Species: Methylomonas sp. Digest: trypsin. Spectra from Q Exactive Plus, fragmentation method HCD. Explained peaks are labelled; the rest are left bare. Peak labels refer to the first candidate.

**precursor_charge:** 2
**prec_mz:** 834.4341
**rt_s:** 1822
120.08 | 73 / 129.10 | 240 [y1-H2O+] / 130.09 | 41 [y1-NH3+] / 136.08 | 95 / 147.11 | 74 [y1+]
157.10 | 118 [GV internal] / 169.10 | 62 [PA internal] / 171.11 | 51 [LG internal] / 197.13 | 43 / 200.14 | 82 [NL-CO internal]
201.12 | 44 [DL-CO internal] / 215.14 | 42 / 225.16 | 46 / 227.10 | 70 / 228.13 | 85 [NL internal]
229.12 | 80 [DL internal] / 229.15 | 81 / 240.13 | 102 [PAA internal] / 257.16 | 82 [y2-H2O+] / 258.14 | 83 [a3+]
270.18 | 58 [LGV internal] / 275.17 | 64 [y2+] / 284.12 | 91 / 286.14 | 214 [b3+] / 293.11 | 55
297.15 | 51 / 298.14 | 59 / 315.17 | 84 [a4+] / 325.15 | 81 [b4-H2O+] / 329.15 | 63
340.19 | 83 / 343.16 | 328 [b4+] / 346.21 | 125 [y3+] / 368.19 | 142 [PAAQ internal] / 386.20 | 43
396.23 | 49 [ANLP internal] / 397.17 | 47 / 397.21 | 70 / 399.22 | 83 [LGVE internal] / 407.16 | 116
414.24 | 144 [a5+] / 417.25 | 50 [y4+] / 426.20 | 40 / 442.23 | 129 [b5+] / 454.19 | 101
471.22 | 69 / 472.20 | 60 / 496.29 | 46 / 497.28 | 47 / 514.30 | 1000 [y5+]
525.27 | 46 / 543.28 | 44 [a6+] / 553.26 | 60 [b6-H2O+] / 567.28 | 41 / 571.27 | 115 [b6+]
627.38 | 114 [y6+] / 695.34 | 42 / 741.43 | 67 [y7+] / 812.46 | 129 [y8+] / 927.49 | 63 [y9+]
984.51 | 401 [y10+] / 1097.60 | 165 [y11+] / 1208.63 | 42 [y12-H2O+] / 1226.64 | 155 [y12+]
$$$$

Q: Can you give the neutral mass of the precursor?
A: With 1.00728 as the proton mass, (m/z − 1.00728) × 2 = 1666.854 Da.

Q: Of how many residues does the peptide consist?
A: It has 17 residues.

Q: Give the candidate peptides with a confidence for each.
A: GDLGVEIGDANLPAAQK, probability 0.99

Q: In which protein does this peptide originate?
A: Pyruvate kinase (A1332_10240, A0A177M433, Methylomonas methanica), residues 247 to 263; the same sequence is also encoded elsewhere (other genes: 4).

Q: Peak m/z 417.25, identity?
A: The peak at m/z 417.25 is the ion y4+, which here means the last 4 residues (AAQK), charge 1+.

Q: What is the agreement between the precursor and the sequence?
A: Error +0.6 ppm vs. calculated m/z 834.4336.

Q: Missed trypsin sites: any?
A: It has none.